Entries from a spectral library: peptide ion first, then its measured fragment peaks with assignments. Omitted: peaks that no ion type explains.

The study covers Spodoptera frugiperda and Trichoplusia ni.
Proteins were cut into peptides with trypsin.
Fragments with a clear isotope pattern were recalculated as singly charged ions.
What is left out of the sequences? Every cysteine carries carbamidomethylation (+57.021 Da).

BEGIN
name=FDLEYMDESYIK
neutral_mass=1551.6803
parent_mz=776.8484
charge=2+
120.081; 999 <Imm-F>
129.102; 149 <y(1)-H2O>
130.086; 137 <y(1)-NH3>
136.076; 316 <Imm-Y>
147.113; 305 <y(1)>
235.108; 334 <a(2)>
260.197; 224 <y(2)>
263.103; 897 <b(2)>
314.098; 101 <internal DES-H2O>
332.108; 91 <internal DES>
358.161; 111 <internal DLE>
376.118; 64 <internal MDE>
376.187; 158 <b(3)>
380.143; 101 <internal ESY>
406.199; 61 <internal LEY>
410.138; 91 <internal YMD>
423.260; 143 <y(3)>
495.170; 56 <internal DESY>
510.293; 215 <y(4)>
639.336; 189 <y(5)>
754.364; 201 <y(6)>
885.401; 267 <y(7)>
1048.464; 428 <y(8)>
1177.508; 185 <y(9)>
END
Chance of being right: 99%

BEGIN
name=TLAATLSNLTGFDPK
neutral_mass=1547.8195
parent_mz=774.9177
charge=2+
115.087; 25 <internal AA-CO>
120.081; 57 <Imm-F>
129.102; 82 <y(1)-H2O>
130.086; 26 <y(1)-NH3>
143.081; 34 <internal AA>
147.113; 74 <y(1)>
173.092; 32 <internal AT>
185.129; 37 <internal LA>
187.144; 999 <a(2)>
197.128; 42 <b(2)-H2O>
201.123; 30 <internal LS>
202.082; 49 <internal SN>
215.139; 684 <b(2)>
226.119; 82 <internal AAT-H2O>
226.155; 101 <y(2)-H2O>
244.130; 82 <internal AAT>
244.166; 739 <y(2)>
268.165; 78 <b(3)-H2O>
286.176; 377 <b(3)>
315.166; 48 <internal LSN>
329.219; 25 <a(4)>
339.203; 76 <b(4)-H2O>
357.213; 70 <b(4)>
359.192; 72 <y(3)>
416.213; 53 <internal TLSN>
421.172; 104 <internal TGFD>
440.251; 72 <b(5)-H2O>
458.261; 26 <b(5)>
506.262; 31 <y(4)>
553.335; 32 <b(6)-H2O>
563.283; 115 <y(5)>
664.330; 142 <y(6)>
777.414; 55 <y(7)>
891.457; 72 <y(8)>
978.488; 215 <y(9)>
1091.568; 101 <y(10)>
1192.619; 87 <y(11)>
1263.655; 52 <y(12)>
1334.694; 71 <y(13)>
END
Chance of being right: 99%

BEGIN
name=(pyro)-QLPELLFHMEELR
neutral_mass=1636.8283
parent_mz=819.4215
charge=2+
110.071; 127 <Imm-H>
120.081; 160 <Imm-F>
158.092; 32 <y(1)-NH3>
175.119; 242 <y(1)>
183.149; 37 <internal LP-CO>
197.128; 60 <a(2)>
199.107; 172 <internal PE-CO>
199.180; 48 <internal LL-CO>
211.143; 44 <internal LP>
215.138; 29 <internal EL-CO>
227.102; 871 <internal PE>
227.175; 33 <internal LL>
243.133; 22 <internal EL>
269.105; 39 <internal HM>
271.174; 30 <y(2)-NH3>
285.133; 66 <internal FH>
288.203; 335 <y(2)>
294.180; 49 <a(3)>
322.175; 298 <b(3)>
340.186; 432 <internal LPE>
398.219; 51 <internal LFH>
416.174; 21 <internal FHM>
417.245; 106 <y(3)>
423.221; 60 <a(4)>
451.218; 482 <b(4)>
453.271; 59 <internal LPEL>
527.193; 28 <internal HMEE>
536.308; 56 <a(5)>
546.288; 112 <y(4)>
564.302; 208 <b(5)>
797.359; 28 <y(6)-NH3>
814.385; 779 <y(6)>
944.436; 22 <y(7)-NH3>
961.454; 999 <y(7)>
1074.538; 593 <y(8)>
1187.624; 255 <y(9)>
1221.597; 22 <b(10)>
1316.668; 60 <y(10)>
1413.718; 152 <y(11)>
END
Chance of being right: 99%

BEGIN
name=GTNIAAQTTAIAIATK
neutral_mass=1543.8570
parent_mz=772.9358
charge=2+
129.102; 999 <y(1)-H2O>
130.086; 397 <y(1)-NH3>
141.065; 333 <b(2)-H2O>
147.113; 850 <y(1)>
159.076; 200 <b(2)>
248.160; 196 <y(2)>
255.109; 492 <b(3)-H2O>
273.119; 733 <b(3)>
319.198; 377 <y(3)>
358.208; 303 <a(4)>
386.204; 179 <b(4)>
432.283; 219 <y(4)>
440.210; 167 <b(5)-NH3>
503.320; 399 <y(5)>
616.405; 160 <y(6)>
889.535; 302 <y(9)>
1017.598; 168 <y(10)>
1088.634; 350 <y(11)>
1159.672; 373 <y(12)>
END
Chance of being right: 99%

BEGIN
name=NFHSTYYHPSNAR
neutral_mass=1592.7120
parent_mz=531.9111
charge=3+
110.072; 999 <Imm-H>
120.081; 136 <Imm-F>
136.076; 212 <Imm-Y>
158.092; 24 <y(1)-NH3>
175.119; 129 <y(1)>
185.093; 24 <internal PS>
207.088; 25 <internal HS-H2O>
225.098; 67 <internal HS>
234.124; 104 <a(2)>
235.121; 27 <internal HP>
246.157; 22 <y(2)>
257.140; 21 <internal FH-CO>
285.136; 31 <internal FH>
299.137; 25 <internal PSN>
301.130; 23 <internal YH>
360.199; 28 <y(3)>
370.172; 21 <internal PSNA>
399.178; 38 <b(3)>
447.232; 114 <y(4)>
526.276; 29 <y(5)-H2O>
527.259; 50 <y(5)-NH3>
544.284; 706 <y(5)>
598.275; 29 <y(10)++>
681.344; 150 <y(6)>
732.305; 32 <b(6)-H2O>
844.406; 43 <y(7)>
1007.470; 33 <y(8)>
1108.518; 35 <y(9)>
1332.607; 42 <y(11)>
END
Chance of being right: 99%